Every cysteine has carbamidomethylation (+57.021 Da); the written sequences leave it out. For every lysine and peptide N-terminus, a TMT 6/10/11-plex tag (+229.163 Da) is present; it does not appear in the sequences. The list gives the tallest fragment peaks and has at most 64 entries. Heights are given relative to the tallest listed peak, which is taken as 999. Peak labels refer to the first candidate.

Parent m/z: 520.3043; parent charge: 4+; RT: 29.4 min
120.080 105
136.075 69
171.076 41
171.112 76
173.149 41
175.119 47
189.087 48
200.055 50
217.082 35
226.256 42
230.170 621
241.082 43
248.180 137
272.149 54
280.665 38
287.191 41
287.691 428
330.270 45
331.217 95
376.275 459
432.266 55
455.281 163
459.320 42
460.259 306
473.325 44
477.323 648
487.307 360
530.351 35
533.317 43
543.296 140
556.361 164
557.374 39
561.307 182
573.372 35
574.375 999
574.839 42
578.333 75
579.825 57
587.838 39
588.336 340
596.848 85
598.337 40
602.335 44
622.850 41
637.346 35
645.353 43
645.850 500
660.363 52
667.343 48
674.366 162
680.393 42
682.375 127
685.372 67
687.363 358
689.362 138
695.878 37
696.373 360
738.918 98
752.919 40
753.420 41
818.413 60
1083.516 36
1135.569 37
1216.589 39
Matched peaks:
- y1 +K, 376.275
- y2 +T, 477.323
- y3 +P, 574.375
- y3^2, 287.691
- b1 +T, 331.217
- b2 +E, 460.259
- b3 +T, 561.307
- b4 +Q, 689.362
- b5 +E, 818.413
- b6^2 +K, 588.336
- b7^2 +N(+0.98), 645.850
- b8^2 +T, 696.373
- b9^2 +L, 752.919
- y3-18, 556.361
- b3-18, 543.296
- b6-17^2, 579.825
- b8-18^2, 687.363
- a2, 432.266
- a3, 533.317
- int(N(+0.98)T-28), 189.087
- int(N(+0.98)T), 217.082
- int(EK), 487.307
- int(EKN(+0.98)), 602.335
- cleaved tag, 230.170
- b9^2 iso1, 753.420
Best match: TETQEKN(+0.98)TLPTK [almost certain]
Modifications: deamidation on N7; Elemental formula: C82[13C]12H159N18[15N]3O30; Theoretical neutral mass: 2077.1875 Da; Intensity explained: 74%; Bonds covered: 11 of 11; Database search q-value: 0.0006; Protein: Thymosin beta-10 (TMSB10, P63313); Location: 21-32; Stretches of unproven order: none

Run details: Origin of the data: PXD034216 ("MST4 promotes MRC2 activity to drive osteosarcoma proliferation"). Organism: Homo sapiens. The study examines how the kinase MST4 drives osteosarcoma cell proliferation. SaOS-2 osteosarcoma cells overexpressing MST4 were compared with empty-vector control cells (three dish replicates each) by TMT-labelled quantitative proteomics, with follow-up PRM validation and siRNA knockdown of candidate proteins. Protein cleavage by trypsin. Peptides were fragmented with HCD and the spectra were recorded on Orbitrap Fusion.